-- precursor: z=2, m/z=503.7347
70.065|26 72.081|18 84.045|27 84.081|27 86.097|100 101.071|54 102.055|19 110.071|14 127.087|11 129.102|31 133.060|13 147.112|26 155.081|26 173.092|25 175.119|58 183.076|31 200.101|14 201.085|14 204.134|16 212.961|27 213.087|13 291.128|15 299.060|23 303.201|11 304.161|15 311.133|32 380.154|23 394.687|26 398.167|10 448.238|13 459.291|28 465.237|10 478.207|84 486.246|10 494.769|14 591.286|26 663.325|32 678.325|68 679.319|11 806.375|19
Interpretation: EAQSIC[Propionamide]ER - very high
Formula: C39H67N13O16S
Precursor mass error: -0.1 ppm
Explained intensity: 59%
Precursor neutral mass: 1005.455 Da
Stretches of unproven order: E1-A2
Identified fragments:
imm(E-H2O): 84.045
imm(L/I): 86.097
imm(Q): 101.071
a1: 102.055
a2: 173.092
y1: 175.119
b2-H2O: 183.076
int(AQ): 200.101
b2: 201.085
y2: 304.161
b3-H2O: 311.133
y6-H2O++: 394.687
b4-H2O: 398.167
y3: 478.207
y4: 591.286
y5: 678.325
y6: 806.375

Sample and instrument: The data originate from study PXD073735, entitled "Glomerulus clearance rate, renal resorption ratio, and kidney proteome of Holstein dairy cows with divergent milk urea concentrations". The sample was prepared from Bos taurus. The sample: strain: German Holstein; material: kidney cortex and medulla; medium: total mixed ration, 15% crude protein. The enzyme used for digestion was trypsin. MS/MS acquired on Q Exactive HF.